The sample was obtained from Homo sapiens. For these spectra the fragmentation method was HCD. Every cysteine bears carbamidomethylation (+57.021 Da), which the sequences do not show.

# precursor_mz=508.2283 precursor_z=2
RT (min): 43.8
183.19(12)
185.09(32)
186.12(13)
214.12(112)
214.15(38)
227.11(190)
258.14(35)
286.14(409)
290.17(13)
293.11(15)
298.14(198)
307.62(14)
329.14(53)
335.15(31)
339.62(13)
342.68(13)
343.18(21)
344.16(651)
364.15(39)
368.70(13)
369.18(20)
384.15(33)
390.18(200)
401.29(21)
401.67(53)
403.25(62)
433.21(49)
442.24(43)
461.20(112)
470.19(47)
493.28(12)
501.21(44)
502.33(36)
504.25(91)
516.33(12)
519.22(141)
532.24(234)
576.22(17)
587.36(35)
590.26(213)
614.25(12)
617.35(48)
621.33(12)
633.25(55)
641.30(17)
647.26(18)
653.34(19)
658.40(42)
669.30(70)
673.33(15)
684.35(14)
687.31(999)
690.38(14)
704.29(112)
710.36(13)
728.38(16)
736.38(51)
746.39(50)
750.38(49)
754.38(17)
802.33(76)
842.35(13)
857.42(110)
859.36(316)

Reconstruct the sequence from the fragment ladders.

Converting the precursor at m/z 508.2283 (2+) to neutral mass gives 1014.442 Da.

y fragments, read from the C-terminus, starting with one water and one proton (19.018):
y2 227.11: +208.09 = maybe A + H; order not shown
y3 390.18: +163.07 = Y
y4 519.22: +129.04 = E
y5 590.26: +71.04 = A
y6 687.31: +97.05 = P
y7 802.33: +115.02 = D
y8 859.36: +57.03 = G
How far from the last y ion to MH+? 156.09 = maybe R, or G + V; order not shown

b series, read from the N-terminus, starting from a proton (1.007):
b2 214.12: +213.11 = maybe G + R, or N + V; order not shown
b3 329.14: +115.02 = D

Putting the steps together: [156.09]GDPAEY[208.09]. This is not a full sequence.

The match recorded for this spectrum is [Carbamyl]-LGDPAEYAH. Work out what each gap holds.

Gap 156.09 -> [Carbamyl]-L (156.090)
Gap 208.09 -> AH (208.096)
Peptide mass: 1014.441 Da (calculated).

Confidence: almost certain
Fragment matches: 687.31 (y6), 344.16 (y6²⁺), 859.36 (y8), 532.24 (internal-PAEYA), 590.26 (y5), 390.18 (y3), 298.14 (internal-PAE), 227.11 (y2), 519.22 (y4), 214.12 (b2), 461.20 (internal-PAEY), 802.33 (y7), 669.30 (y6-H2O), 329.14 (b3), 401.67 (y7²⁺), 501.21 (y4-H2O), 364.15 (internal-AEY), 335.15 (y6-H2O²⁺), 293.11 (internal-EY), 186.12 (a2)